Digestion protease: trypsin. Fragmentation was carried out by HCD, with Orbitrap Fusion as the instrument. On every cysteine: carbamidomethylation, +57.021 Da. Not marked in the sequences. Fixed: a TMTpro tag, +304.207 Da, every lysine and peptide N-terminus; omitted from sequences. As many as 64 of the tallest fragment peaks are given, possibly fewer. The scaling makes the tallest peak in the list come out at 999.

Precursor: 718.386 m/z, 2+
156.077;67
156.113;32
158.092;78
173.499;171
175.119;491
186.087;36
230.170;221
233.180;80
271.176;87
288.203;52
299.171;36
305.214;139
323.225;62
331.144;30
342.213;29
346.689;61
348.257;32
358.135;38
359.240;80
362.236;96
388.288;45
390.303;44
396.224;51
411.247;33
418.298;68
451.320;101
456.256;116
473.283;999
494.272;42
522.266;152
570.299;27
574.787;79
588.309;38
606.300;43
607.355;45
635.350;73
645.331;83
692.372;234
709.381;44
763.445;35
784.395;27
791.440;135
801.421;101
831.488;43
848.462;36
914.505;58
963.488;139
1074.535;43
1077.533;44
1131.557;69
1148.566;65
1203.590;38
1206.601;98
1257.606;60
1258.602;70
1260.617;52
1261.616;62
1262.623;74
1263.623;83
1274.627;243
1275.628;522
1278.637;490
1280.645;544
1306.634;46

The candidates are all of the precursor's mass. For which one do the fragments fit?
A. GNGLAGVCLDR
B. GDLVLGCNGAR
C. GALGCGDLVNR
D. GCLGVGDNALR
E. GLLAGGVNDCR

Option D: GCLGVGDNALR.

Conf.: 0.99
Fragment ions:
  158.09 y1-NH3
  175.12 y1
  186.09 int. NA
  271.18 y2-NH3
  288.20 y2
  299.17 int. NAL
  305.21 cleaved tag
  331.14 int. CLG
  342.21 y3-NH3
  358.14 int. GDNA
  359.24 y3
  362.24 b1
  456.26 y4-NH3
  473.28 y4
  494.27 a2
  522.27 b2
  570.30 y5-H2O
  588.31 y5
  607.36 a3
  635.35 b3
  645.33 y6
  692.37 b4
  709.38 precursor-H2O++
  763.45 a5
  784.40 y8-NH3
  791.44 b5
  801.42 y8
  848.46 b6
  914.51 y9
  963.49 b7
  1074.54 y10
  1077.53 b8
  1148.57 b9